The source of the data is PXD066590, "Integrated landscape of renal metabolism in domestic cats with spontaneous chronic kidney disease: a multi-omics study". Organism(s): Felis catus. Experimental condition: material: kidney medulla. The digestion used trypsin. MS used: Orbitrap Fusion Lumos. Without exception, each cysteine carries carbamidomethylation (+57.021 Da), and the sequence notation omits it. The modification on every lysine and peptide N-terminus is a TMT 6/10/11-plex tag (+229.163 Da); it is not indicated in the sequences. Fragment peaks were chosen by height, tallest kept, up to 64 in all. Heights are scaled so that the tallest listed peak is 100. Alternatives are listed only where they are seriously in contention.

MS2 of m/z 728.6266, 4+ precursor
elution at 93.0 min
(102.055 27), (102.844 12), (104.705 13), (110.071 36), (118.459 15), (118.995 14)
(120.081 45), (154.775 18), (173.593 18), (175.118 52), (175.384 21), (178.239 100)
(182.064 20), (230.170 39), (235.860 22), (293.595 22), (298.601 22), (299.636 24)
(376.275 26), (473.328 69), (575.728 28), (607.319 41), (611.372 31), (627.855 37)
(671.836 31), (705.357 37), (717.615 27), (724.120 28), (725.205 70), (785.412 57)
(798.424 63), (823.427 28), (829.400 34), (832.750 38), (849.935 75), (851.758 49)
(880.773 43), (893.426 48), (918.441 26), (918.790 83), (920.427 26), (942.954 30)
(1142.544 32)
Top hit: EIRPNSTVQWEEVCRPWVSGPR
Probability: 99%
PTMs: only the fixed ones
Calculated monoisotopic mass: 2910.4762 Da
Precursor mass error: +0.4 ppm
Matched intensity: 50%
Bond coverage: 11 of 21
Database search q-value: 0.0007
Protein match: Transglutaminase-like domain-containing protein (F13A1, A0ABI7ZRT8)
Location: 683-704
Measured neutral mass: 2910.477 Da
Identified fragments: 102.055 (immonium E), 175.118 (y1), 230.170 (intact tag), 607.319 (y10^2), 611.372 (b3-NH3), 627.855 (b9^2), 671.836 (y11^2), 705.357 (b15^3), 724.120 (prec-H2O^4), 785.412 (b11^2), 798.424 (y7), 829.400 (y13^2), 832.750 (b18^3), 849.935 (b12^2), 851.758 (y21^3), 880.773 (b20^3), 893.426 (y14^2), 942.954 (y15^2), 1142.544 (y19^2)